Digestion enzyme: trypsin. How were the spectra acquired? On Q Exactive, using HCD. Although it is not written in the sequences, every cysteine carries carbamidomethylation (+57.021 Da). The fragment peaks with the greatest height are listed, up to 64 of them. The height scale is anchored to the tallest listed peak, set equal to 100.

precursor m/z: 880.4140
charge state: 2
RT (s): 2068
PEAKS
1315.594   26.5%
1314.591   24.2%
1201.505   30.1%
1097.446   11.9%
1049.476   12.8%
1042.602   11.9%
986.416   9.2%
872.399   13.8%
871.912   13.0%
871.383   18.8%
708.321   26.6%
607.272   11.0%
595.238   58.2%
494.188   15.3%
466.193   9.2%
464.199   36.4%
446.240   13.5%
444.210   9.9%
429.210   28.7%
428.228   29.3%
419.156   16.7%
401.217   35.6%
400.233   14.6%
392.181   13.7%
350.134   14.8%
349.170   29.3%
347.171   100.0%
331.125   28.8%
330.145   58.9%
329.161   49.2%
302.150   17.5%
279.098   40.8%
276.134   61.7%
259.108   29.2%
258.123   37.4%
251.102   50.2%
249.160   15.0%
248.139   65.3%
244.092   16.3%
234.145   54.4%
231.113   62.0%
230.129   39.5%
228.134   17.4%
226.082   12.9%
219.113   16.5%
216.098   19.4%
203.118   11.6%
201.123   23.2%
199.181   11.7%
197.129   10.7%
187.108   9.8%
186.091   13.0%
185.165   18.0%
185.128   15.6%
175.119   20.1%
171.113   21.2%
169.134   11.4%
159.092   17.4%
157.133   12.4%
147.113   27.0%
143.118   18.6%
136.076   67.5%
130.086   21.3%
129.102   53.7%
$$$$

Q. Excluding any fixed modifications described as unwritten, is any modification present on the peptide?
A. Nope.

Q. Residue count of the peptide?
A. 15 residues.

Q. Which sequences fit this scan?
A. QFAVLSQDYIMDDSK
Probability correct: 99%

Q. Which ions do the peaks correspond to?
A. 129.102 (y1-H2O) | 130.086 (y1-NH3) | 136.076 (immonium Y) | 143.118 (int(AV-CO)) | 147.113 (y1) | 171.113 (int(AV)) | 201.123 (int(LS)) | 216.098 (int(SQ)) | 219.113 (int(FA)) | 234.145 (y2) | 244.092 (int(QD)) | 248.139 (a2) | 251.102 (int(DY-CO)) | 258.123 (b2-H2O) | 259.108 (b2-NH3) | 276.134 (b2) | 279.098 (int(DY)) | 329.161 (b3-H2O) | 330.145 (b3-NH3) | 331.125 (int(SQD)) | 347.171 (b3) | 349.170 (y3) | 392.181 (int(DYI)) | 428.228 (b4-H2O) | 429.210 (b4-NH3) | 444.210 (int(LSQD)) | 446.240 (b4) | 464.199 (y4) | 494.188 (int(SQDY)) | 595.238 (y5) | 708.321 (y6) | 871.383 (y7) | 986.416 (y8) | 1097.446 (y9-NH3) | 1201.505 (y10) | 1314.591 (y11) | 1315.594 (y11 isotope)

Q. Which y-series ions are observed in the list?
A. y1, y2, y3, y4, y5, y6, y7, y8, y10 and y11.

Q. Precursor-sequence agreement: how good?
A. Theoretical m/z 880.4140; mass error 0.0 ppm.